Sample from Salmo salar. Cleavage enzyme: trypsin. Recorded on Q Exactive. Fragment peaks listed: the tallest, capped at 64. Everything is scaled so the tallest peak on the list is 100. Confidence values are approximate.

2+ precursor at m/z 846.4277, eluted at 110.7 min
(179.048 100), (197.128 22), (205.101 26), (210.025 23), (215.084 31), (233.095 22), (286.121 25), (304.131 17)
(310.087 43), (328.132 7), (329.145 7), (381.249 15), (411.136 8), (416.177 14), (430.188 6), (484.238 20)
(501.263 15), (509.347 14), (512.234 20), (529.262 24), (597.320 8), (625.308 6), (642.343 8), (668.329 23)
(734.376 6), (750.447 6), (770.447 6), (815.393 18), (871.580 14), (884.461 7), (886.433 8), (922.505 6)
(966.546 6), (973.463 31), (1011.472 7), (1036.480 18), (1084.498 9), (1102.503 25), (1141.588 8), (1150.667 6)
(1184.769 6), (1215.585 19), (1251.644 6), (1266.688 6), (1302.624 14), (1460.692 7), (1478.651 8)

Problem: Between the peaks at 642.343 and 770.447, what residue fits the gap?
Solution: gap=128.104; residue=lysine (K); residue mass=128.095

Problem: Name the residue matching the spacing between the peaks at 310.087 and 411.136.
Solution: The residue matching the gap of 101.049 is threonine (T), residue mass 101.048.

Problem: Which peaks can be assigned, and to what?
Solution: y_1 +C[Carbamidomethyl] at 179.05; y_2 +M at 310.09; y_3 +T at 411.14; b_4 at 430.19; b_5 +V at 529.26; b_6 +L at 642.34; b_7 +K at 770.45; b_9 +PV at 966.55; b_11 +IA at 1150.67; b_5-NH3 at 512.23; b_6-NH3 at 625.31; a_5 at 501.26; internal AMT-H2O at 286.12; internal AMT at 304.13; internal DNV at 329.15; internal PVIA at 381.25; internal SDNV at 416.18

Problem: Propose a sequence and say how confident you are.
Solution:
#1 LSDNVLKPVIAMTMC[Carbamidomethyl] (99%)